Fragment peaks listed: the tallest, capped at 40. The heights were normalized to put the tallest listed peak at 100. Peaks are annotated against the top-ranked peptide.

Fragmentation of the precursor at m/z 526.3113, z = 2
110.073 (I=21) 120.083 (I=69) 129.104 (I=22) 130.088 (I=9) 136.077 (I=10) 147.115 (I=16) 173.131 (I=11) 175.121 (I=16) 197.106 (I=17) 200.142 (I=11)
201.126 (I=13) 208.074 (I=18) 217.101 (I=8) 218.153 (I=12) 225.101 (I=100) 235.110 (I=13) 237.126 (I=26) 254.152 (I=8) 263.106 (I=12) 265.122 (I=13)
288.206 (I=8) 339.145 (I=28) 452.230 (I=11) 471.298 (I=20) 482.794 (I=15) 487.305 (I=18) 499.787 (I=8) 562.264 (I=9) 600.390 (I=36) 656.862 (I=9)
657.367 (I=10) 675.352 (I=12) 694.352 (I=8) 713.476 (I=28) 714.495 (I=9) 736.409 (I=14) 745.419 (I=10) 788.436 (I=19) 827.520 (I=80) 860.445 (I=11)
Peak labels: {"175.121": "y1", "288.206": "y2", "487.305": "y4", "600.390": "y5", "713.476": "y6", "827.520": "y7", "482.794": "y8^2+", "225.101": "b2", "339.145": "b3", "452.230": "b4", "197.106": "a2", "110.073": "imm H"}
Call: SHNIIAQLR - almost certain
Formula: C45H78N16O13 | Mass error: +13.9 ppm | Share of listed intensity explained: 48% | Cleavages seen: 7 of 8 | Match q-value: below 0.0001 | Protein match: MurR/RpiR family transcriptional regulator (KII88_07035, A0AB35G006) | Residues: 2-10 | Neutral mass: 1050.608 Da | Order not shown by the fragments: A6-Q7

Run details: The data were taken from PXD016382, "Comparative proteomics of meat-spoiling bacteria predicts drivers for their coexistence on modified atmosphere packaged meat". Digested with trypsin. Spectra were acquired by HCD fragmentation; the instrument was Q Exactive HF-X.